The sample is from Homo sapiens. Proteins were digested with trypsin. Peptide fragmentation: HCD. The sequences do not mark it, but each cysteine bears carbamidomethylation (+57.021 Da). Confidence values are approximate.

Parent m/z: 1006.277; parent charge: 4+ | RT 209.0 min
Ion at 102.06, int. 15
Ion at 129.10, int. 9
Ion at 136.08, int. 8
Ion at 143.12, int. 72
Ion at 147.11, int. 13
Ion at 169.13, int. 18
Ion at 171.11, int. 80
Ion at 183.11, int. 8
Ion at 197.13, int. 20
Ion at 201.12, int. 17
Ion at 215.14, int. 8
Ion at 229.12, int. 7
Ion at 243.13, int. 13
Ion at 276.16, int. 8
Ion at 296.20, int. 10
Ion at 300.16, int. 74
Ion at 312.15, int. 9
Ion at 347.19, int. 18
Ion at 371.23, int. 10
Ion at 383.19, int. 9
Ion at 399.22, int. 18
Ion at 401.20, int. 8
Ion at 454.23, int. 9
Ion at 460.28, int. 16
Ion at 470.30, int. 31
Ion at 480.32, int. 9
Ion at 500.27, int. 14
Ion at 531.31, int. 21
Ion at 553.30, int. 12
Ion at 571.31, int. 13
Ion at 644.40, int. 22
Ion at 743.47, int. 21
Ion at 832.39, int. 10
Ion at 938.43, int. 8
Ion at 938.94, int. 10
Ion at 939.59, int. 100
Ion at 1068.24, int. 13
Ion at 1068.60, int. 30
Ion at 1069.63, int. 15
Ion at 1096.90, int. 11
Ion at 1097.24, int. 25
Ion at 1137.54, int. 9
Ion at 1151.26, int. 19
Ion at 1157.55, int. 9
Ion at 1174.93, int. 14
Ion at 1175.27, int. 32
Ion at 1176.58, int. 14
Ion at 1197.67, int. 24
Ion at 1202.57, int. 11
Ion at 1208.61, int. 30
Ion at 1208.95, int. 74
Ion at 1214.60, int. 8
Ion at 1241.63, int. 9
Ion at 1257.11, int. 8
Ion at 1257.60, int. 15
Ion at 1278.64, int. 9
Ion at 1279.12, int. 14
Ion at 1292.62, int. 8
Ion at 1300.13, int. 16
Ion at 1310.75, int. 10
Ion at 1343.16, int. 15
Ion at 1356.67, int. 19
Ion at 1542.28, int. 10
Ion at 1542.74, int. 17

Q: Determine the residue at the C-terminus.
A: K (lysine).

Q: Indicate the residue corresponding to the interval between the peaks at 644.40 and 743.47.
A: The residue mass of valine (V) is 99.07, which matches the gap of 99.07.

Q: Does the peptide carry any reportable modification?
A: The answer is no.

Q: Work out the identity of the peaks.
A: 147.11 is y1 | 276.16 is y2 | 347.19 is y3 | 460.28 is y4 | 531.31 is y5 | 644.40 is y6 | 743.47 is y7 | 939.59 is y9 | 470.30 is y9++ | 1197.67 is y11 | 1310.75 is y12 | 1151.26 is y31+++ | 1174.93 is y32+++ | 1208.61 is y33+++ | 171.11 is b2 | 300.16 is b3 | 399.22 is b4 | 500.27 is b5 | 571.31 is b6 | 1137.54 is b21++ | 1300.13 is b24++ | 1356.67 is b25++ | 129.10 is y1-H2O | 553.30 is b6-H2O | 143.12 is a2 | 371.23 is a4 | 169.13 is int PV-CO | 183.11 is int VT-H2O | 197.13 is int PV | 201.12 is int VT | 215.14 is int LE-CO | 229.12 is int EV | 243.13 is int LE | 296.20 is int PVV | 401.20 is int EVTA | 480.32 is int PVVLA | 102.06 is imm E | 136.08 is imm Y | 1175.27 is y32+++ 13C | 1208.95 is y33+++ 13C

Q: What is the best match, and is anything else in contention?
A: GLEVTAYSPLGSSDRAWRDPDEPVLLEEPVVLALAEK (99%)